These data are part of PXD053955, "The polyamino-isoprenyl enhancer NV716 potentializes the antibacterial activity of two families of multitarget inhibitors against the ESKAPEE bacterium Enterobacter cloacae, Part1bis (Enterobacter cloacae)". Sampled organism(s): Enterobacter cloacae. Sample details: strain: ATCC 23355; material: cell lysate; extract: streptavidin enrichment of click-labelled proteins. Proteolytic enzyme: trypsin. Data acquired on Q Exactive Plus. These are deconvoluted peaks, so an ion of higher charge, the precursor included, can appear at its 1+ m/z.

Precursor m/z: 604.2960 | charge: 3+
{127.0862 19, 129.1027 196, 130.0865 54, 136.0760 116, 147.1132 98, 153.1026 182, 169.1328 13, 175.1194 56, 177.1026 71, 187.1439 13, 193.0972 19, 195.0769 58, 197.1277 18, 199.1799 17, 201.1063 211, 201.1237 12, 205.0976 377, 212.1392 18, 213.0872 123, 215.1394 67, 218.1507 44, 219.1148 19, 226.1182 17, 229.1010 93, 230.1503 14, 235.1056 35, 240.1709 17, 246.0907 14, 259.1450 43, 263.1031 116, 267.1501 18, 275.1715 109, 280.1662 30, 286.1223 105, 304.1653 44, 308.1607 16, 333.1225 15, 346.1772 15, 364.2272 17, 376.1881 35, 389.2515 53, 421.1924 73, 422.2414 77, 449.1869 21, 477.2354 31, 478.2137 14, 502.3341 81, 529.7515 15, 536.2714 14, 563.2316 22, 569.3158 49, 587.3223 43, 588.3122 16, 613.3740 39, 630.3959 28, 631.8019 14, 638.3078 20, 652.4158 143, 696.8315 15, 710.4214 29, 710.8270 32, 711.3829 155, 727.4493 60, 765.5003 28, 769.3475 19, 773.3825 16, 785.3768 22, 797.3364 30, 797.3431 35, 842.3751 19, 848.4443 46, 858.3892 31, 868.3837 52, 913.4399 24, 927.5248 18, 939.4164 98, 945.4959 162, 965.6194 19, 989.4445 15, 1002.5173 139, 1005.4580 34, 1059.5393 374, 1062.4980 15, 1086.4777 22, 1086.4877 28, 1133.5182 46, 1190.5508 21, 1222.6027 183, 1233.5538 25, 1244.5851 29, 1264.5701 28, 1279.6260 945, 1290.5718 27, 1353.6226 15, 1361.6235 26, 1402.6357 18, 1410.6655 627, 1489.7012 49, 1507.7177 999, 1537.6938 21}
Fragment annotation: 147.1132 [y1 +K], 218.1507 [y2 +A], 275.1715 [y3 +G], 422.2414 [y4 +F], 711.3829 [y7 +AAF], 848.4443 [y8 +H], 945.4959 [y9 +P], 1002.5173 [y10 +G], 1059.5393 [y11 +G], 1222.6027 [y12 +Y], 1279.6260 [y13 +G], 1410.6655 [y14 +M], 1507.7177 [y15 +P], 536.2714 [y16+++ +V], 205.0976 [b2 +FG], 304.1653 [b3 +V], 129.1027 [y1-H2O], 130.0865 [y1-NH3], 201.1237 [y2-NH3], 631.8019 [y13-NH3++], 177.1026 [a2], 169.1328 [internal VP-CO], 197.1277 [internal VP], 201.1063 [internal PM-CO], 219.1148 [internal AF], 229.1010 [internal PM], 286.1223 [internal PMG], 449.1869 [internal PMGY], 563.2316 [internal PMGYGG], 136.0760 [imm. Y]
Ranked matches:
#1 FGVPMGYGGPHAAFFGAK, 99%
Modifications: none | Molecular formula: C87H119N21O20S | Calculated monoisotopic mass: 1809.8661 Da | Precursor error: +0.0 ppm | Matched intensity: 68% | Cleavages seen: 14 of 17 | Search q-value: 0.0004 | Protein: Glycine dehydrogenase (decarboxylating) (gcvP, A0A144PSV8) | Protein positions: 273-290 | Organism: Enterobacter cloacae | Observed mass: 1809.866 Da | Residues whose order the peaks leave open: F1-G2, A12-F14